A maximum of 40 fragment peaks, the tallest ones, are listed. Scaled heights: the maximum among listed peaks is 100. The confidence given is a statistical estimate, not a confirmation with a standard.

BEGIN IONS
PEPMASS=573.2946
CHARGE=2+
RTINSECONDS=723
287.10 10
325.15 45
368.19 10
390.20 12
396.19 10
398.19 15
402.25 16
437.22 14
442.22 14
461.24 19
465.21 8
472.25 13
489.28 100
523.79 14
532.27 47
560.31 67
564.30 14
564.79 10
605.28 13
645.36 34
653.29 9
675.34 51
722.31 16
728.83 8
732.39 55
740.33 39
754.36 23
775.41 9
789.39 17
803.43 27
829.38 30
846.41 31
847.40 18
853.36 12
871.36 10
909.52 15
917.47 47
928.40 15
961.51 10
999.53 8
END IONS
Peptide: EVNASIAANEK (confident)
Chemical formula: C47H80N14O19
Precursor error: +1.9 ppm
Backbone bonds with an ion: 7 of 10
Fragment assignments: 732.39 = y7, 532.27 = y5, 917.47 = y9, 325.15 = b3-H2O, 645.36 = y6, 803.43 = y8, 461.24 = y4, 390.20 = y3, 396.19 = b4-H2O

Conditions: Enzyme used for proteolysis: trypsin. For these measurements the instrument was Orbitrap Exploris 480 and fragmentation was done by HCD.